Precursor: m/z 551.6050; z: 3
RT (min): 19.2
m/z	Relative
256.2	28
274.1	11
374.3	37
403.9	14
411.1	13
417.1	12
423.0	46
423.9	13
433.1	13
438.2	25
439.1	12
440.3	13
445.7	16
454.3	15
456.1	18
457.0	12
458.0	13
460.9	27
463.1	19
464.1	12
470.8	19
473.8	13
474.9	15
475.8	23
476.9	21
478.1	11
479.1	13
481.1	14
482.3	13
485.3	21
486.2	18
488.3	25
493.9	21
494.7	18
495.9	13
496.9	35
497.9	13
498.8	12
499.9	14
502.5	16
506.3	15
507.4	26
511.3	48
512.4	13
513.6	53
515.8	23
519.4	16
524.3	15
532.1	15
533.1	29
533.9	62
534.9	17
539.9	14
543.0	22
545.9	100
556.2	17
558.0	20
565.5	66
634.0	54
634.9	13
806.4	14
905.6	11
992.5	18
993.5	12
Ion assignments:
  374.3 y4
  511.3 y5 +H
  806.4 y8 +TGH
  403.9 y8(2+)
  905.6 y9 +V
  992.5 y10 +S
  496.9 y10(2+)
  565.5 y11(2+) +H
  634.0 y12(2+) +H
  423.0 y12(3+)
  513.6 y15(3+) +GTI
  274.1 b3 +DGT
  524.3 b5 +IH
  474.9 b9(2+)
  506.3 b5-H2O
  256.2 b3-H2O or y5(2+)
  545.9 parent-H2O(3+)
  512.4 y5 M+1
  993.5 y10 M+1
Leading candidate: DGTIHHSVTGHHGAAR - firm, 99%
Formula: C68H105N27O22
Mass error: +0.3 ppm
Cleavages seen: 10 of 15
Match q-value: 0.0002
Residues whose order the peaks leave open: G2-T3, G10-H11, G13-R16

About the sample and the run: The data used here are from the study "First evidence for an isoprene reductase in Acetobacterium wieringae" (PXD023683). The proteins had been digested by trypsin. Spectra were acquired by HCD fragmentation; the instrument was Orbitrap Fusion Lumos. Fragments were measured at unit resolution, so match them within 0.5 m/z.